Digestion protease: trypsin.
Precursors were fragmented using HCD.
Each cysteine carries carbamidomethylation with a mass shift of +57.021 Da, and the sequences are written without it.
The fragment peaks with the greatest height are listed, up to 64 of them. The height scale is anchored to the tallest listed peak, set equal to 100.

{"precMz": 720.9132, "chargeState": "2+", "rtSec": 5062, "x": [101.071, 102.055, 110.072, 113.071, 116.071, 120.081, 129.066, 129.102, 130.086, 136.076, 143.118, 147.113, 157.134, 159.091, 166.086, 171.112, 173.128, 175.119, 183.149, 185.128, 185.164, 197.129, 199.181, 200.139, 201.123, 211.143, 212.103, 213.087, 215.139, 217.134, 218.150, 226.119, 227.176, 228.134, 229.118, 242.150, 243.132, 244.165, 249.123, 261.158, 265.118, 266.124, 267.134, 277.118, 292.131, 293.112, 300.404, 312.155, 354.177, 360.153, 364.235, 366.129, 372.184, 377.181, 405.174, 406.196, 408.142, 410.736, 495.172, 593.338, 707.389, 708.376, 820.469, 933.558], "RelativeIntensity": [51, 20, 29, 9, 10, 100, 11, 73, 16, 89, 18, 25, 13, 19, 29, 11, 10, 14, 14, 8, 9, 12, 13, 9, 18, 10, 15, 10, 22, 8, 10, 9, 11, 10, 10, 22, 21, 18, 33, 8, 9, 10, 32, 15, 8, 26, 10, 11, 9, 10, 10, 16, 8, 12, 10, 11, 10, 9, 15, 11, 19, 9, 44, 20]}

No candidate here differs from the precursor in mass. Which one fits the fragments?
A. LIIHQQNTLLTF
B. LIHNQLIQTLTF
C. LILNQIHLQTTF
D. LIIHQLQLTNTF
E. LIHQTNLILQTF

E

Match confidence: very strong, 99%
Annotation:
120.081,immonium F
101.071,immonium Q
820.469,b(7)
249.123,y(2)-H2O
267.134,y(2)
110.072,immonium H
166.086,y(1)
933.558,b(8)
707.389,b(6)
199.181,a(2)
377.181,y(3)-H2O
227.176,b(2)
593.338,b(5)
364.235,b(3)
410.736,b(7)++